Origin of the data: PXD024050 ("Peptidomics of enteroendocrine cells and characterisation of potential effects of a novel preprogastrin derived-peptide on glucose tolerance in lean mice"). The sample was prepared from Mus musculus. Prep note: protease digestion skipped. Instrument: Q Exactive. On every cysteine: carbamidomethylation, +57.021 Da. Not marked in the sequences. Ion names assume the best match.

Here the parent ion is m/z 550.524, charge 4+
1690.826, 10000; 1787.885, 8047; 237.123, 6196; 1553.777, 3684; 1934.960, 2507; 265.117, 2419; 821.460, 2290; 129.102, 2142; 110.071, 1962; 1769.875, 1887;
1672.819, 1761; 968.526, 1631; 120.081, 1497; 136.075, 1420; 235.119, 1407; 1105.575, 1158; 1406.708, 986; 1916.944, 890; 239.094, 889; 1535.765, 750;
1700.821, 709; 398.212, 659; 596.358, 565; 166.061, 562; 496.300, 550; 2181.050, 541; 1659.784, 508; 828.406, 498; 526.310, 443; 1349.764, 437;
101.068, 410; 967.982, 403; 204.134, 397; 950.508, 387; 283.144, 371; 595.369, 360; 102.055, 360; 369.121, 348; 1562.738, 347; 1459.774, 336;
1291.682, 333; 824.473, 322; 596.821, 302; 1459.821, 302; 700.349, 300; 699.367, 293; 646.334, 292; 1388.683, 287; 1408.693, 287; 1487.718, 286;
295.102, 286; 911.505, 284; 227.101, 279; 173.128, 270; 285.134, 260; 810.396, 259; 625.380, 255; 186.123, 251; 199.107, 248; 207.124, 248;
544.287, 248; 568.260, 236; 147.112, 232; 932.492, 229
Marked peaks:
147.112	y_1
204.134	y_2
398.212	y_4
526.310	y_5
625.380	y_6
824.473	y_8
911.505	y_9
968.526	y_10
1105.575	y_11
1291.682	y_13
1406.708	y_14
1553.777	y_15
1690.826	y_16
1787.885	y_17
1934.960	y_18
967.982	y_18 2+
265.117	b_2
129.102	y_1-H2O
186.123	y_2-H2O
950.508	y_10-H2O
544.287	y_11-H2O 2+
1388.683	y_14-H2O
1535.765	y_15-H2O
1672.819	y_16-H2O
1769.875	y_17-H2O
1916.944	y_18-H2O
237.123	a_2
207.124	int(PH-CO)
235.119	int(PH)
285.134	int(HF)
110.071	H immonium
120.081	F immonium
136.075	Y immonium
Peptide matches:
1) TYFPHFDVSHGSAQVKGHGK: 99%
Modified residues: none
Formula: C100H143N29O28
Explained intensity: 80%
Cleavages seen: 15 of 19
Residues whose order the peaks leave open: T1-Y2, V8-S9, A13-Q14, G17-H18